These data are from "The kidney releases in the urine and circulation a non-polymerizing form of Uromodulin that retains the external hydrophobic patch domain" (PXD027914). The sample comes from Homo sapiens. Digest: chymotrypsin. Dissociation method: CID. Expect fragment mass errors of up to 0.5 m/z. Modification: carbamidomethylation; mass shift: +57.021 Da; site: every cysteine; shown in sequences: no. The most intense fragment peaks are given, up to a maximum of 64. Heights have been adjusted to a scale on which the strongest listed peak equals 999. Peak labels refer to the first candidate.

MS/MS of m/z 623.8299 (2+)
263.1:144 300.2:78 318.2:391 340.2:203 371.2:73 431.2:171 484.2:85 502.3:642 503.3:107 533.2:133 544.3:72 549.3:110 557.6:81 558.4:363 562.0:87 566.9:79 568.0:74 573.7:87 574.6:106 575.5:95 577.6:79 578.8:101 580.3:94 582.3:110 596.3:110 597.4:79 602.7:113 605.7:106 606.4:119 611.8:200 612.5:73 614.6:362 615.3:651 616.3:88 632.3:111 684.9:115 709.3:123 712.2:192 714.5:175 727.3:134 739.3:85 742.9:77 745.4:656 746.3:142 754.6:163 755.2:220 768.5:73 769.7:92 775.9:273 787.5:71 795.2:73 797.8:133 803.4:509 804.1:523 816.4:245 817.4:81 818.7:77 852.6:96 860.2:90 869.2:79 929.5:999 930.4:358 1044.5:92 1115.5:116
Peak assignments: {"318.2": "y3 +DAL", "431.2": "y4 +L", "502.3": "y5 +A", "615.3": "y6 +I", "714.5": "y7 +V", "533.2": "b5", "632.3": "b6 +V", "745.4": "b7 +I", "816.4": "b8 +A", "929.5": "b9 +L", "1044.5": "b10 +D", "1115.5": "b11 +A", "484.2": "y5-H2O", "727.3": "b7-H2O", "614.6": "parent-H2O²⁺", "503.3": "y5 iso1", "616.3": "y6 iso1", "746.3": "b7 iso1", "817.4": "b8 iso1"}
Best hit: STQDTVIALDAL - 99%
Molecular formula: C53H91N13O21
Theoretical neutral mass: 1245.6452 Da
Mass error: +0.0 ppm
Explained intensity: 46%
Backbone bonds with an ion: 7 of 11
Termini: one end was not made by the enzyme
Residues whose order the peaks leave open: S1-T5